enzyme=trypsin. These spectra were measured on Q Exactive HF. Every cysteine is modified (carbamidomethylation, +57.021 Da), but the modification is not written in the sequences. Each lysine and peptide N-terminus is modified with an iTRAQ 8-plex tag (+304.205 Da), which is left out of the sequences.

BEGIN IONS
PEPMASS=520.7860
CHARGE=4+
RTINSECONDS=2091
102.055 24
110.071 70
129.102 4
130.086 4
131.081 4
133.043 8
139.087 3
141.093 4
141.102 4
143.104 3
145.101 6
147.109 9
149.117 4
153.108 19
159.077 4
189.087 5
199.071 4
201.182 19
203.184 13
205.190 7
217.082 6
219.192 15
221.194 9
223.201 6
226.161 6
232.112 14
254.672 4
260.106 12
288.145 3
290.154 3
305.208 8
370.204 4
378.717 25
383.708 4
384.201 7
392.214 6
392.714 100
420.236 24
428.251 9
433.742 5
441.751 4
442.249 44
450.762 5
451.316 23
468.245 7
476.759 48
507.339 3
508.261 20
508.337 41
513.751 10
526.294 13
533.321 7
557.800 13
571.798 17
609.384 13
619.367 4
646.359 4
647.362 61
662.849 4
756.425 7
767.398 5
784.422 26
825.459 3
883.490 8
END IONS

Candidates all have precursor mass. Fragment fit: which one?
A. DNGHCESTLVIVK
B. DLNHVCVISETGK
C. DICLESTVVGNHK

DLNHVCVISETGK, listed as B. b and y ion matches: 3 for A, 14 for B and 4 for C.

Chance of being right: 0.99
Ions assigned:
mz,ion
451.316,y1
226.161,y1++
508.337,y2
254.672,y2++
609.384,y3
825.459,y5
420.236,b1
533.321,b2
647.362,b3
784.422,b4
392.714,b4++
883.490,b5
442.249,b5++
571.798,b7++
767.398,b4-NH3
383.708,b4-H2O++
384.201,b4-NH3++
513.751,b6-NH3++
662.849,b9-H2O++
619.367,a3
756.425,a4
131.081,internal-TG-CO
159.077,internal-TG
189.087,internal-SE-CO
199.071,internal-SE-H2O
217.082,internal-SE
232.112,internal-VC-CO
260.106,internal-VC
102.055,imm. E
110.071,imm. H
133.043,imm. C(cam)